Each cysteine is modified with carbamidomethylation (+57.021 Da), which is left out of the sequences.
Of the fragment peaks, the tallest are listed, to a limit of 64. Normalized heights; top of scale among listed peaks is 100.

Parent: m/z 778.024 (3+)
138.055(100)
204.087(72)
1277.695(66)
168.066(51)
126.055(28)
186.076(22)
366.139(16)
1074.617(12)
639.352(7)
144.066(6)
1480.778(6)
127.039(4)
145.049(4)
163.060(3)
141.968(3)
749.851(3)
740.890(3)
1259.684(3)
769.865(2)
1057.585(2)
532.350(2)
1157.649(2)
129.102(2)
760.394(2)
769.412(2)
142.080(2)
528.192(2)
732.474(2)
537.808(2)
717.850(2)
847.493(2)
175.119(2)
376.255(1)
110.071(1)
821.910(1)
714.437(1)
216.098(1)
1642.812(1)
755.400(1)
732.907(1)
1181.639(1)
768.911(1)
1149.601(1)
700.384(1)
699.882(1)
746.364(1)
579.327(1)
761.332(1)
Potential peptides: {"LN[Glycan:HexNAc3Hex4]DTVGVTKK": "high"}
Modifications: an N-glycan of composition HexNAc3Hex4 on N2
Calculated monoisotopic mass: 2331.0575 Da
Backbone bonds with an ion: 4 of 9
Protein match: Laminin subunit alpha-3 (LAMA3, Q16787)
Protein's organism: Homo sapiens
Residues whose order the peaks leave open: L1-N2, T4-V5, G6-V7, T8-K10
Identified fragments: {"y3 +TKK": 376.255, "y5 +GV": 532.350, "y7 +TV": 732.474, "y8 +D": 847.493, "y1-H2O": 129.102, "y7-H2O": 714.437, "ox HexNAc fragment": 138.055, "ox HexNAc fragment": 144.066, "ox HexNAc-2H2O": 168.066, "ox HexNAc-H2O": 186.076, "ox HexNAc": 204.087, "ox HexHexNAc": 366.139, "ox Hex2HexNAc": 528.192, "Y0++": 537.808, "Y1++": 639.352, "Y2++": 740.890, "Y3++": 821.910, "Y0": 1074.617, "Y1": 1277.695, "Y2": 1480.778, "Y3": 1642.812}

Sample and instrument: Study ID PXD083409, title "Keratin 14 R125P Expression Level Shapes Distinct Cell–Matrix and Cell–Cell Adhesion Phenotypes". Sample source (organism): Homo sapiens. Experimental condition: material: integrin adhesion complexes from keratinocytes; time: 72 h culture; extract: DTBP-crosslinked integrin adhesion complex isolation, in-gel trypsin digestion. The digest was prepared with trypsin. Measurements were performed with Q Exactive HF as the instrument.